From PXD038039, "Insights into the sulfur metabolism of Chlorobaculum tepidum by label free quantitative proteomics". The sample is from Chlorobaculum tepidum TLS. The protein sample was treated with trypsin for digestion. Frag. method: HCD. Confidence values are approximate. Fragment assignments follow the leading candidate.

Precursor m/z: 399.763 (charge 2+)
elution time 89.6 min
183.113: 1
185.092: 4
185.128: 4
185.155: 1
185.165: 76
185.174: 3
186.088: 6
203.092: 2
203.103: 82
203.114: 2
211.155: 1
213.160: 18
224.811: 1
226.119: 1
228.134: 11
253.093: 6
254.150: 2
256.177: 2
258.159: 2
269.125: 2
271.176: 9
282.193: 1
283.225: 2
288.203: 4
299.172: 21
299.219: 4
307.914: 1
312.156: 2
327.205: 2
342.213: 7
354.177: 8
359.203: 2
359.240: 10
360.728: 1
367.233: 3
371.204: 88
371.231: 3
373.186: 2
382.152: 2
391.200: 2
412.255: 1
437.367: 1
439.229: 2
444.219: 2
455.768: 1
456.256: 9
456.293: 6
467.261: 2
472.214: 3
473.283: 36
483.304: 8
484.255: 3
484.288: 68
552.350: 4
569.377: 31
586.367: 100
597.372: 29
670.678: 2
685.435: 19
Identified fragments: 288.203 y2 +IR; 359.240 y3 +A; 473.283 y4 +N; 586.367 y5 +I; 685.435 y6 +V; 213.160 b2 +LV; 271.176 y2-NH3; 342.213 y3-NH3; 456.256 y4-NH3; 185.165 a2; 299.172 INA internal; 327.205 VIN internal; 412.255 INAI internal
Suggested sequence: LVINAIR (almost certain)
Calculated mass: 797.5123 Da
Explained intensity: 43%
Bonds covered: 5 of 6
Source protein: Alcohol dehydrogenase, zinc-containing (CT1275, Q8KCY2)
Protein's organism: Chlorobaculum tepidum